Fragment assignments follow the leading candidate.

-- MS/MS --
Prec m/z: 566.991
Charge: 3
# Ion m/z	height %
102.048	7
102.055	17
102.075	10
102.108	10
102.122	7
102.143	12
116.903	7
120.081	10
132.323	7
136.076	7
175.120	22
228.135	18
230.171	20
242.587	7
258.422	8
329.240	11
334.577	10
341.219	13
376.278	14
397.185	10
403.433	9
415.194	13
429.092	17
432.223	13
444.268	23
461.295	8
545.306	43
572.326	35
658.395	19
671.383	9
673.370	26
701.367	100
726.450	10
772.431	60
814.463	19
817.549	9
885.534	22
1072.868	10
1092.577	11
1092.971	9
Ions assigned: 175.120 (y1 +R); 432.223 (y3 +QE); 545.306 (y4 +I); 658.395 (y5 +I); 772.431 (y6 +N); 329.240 (b1 +[+229.1629]-V); 444.268 (b2 +D); 572.326 (b3 +Q); 701.367 (b4 +E); 814.463 (b5 +I); 415.194 (y3-NH3); 673.370 (a4); 228.135 (IN internal); 341.219 (IIN internal); 102.055 (imm E); 230.171 (cleaved tag)
Proposed peptides:
1) [+229.1629]-VDQEIINIIQER - 99%
Cleavages seen: 10 of 11 | Protein match: NADH dehydrogenase [ubiquinone] 1 beta subcomplex subunit 10 (Ndufb10, A6HCX0) | Species: Rattus norvegicus | Precursor neutral mass: 1697.951 Da

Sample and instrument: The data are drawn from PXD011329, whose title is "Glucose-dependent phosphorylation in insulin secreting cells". The sample derives from Rattus norvegicus. Conditions of this sample: strain: INS-1E; material: cell lysate; medium: Krebs-Ringer bicarbonate HEPES buffer; multiplexed conditions: high glucose 16.7 mM and low glucose 2.5 mM at 5, 30 and 60 min. Peptides were produced with trypsin as the protease. The spectra were recorded on LTQ Orbitrap Elite.